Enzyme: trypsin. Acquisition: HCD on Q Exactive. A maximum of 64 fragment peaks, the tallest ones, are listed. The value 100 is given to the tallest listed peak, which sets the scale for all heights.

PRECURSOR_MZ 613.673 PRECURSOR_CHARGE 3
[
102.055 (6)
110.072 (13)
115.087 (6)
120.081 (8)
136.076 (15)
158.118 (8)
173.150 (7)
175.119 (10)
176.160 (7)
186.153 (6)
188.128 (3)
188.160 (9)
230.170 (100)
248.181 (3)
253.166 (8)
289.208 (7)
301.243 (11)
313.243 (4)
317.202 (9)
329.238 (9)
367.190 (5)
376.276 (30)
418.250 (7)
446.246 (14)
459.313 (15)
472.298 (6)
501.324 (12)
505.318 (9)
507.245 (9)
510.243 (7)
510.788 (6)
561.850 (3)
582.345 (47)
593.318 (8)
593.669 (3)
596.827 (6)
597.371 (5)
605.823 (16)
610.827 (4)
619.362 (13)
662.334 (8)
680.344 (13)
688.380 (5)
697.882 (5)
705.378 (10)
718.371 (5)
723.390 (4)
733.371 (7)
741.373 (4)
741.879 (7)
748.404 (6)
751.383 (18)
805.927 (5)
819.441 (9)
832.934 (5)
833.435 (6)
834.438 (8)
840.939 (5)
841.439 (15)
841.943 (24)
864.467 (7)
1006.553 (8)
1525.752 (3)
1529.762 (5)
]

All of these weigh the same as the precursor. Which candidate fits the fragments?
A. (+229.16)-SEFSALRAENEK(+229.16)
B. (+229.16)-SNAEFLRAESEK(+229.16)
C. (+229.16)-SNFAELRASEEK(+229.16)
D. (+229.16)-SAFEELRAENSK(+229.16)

Choice A, (+229.16)-SEFSALRAENEK(+229.16).

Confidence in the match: 99%
Peaks accounted for: 102.06 = E immonium | 120.08 = F immonium | 230.17 = cleaved tag | 253.17 = y2^2 | 289.21 = a1 | 317.20 = b1 | 376.28 = y1 | 418.25 = a2 | 446.25 = b2 | 505.32 = y2 | 510.79 = b7^2 | 593.32 = b3 | 610.83 = b9^2 | 619.36 = y3 | 662.33 = b4-18 | 680.34 = b4 | 688.38 = y10-18^2 | 723.39 = a5 | 733.37 = b5-18 | 748.40 = y4 | 751.38 = b5 | 819.44 = y5 | 864.47 = b6